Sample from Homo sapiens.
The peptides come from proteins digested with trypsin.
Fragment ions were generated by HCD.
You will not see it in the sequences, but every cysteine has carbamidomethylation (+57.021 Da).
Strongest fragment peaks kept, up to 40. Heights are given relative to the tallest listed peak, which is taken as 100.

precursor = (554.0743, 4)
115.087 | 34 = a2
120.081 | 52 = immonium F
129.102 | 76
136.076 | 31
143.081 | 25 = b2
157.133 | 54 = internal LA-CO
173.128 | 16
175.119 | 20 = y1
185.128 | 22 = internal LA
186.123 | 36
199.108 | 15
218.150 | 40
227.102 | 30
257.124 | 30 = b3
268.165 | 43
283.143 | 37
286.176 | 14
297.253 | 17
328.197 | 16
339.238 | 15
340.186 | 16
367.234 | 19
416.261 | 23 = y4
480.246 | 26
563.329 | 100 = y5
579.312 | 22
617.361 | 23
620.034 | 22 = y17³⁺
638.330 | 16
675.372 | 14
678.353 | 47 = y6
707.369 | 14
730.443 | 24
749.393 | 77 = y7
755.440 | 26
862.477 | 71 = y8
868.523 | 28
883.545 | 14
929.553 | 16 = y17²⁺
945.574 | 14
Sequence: AANVLITRDGVLKLADFGLAR, 0.90
PTMs: none
Calculated mass: 2212.2692 Da
Precursor mass error: -0.5 ppm
Explained intensity: 48%
Cleavages seen: 9 of 20
Organism: Homo sapiens
Measured neutral mass: 2212.268 Da
Order taken from the database: L5-K13, G18-A20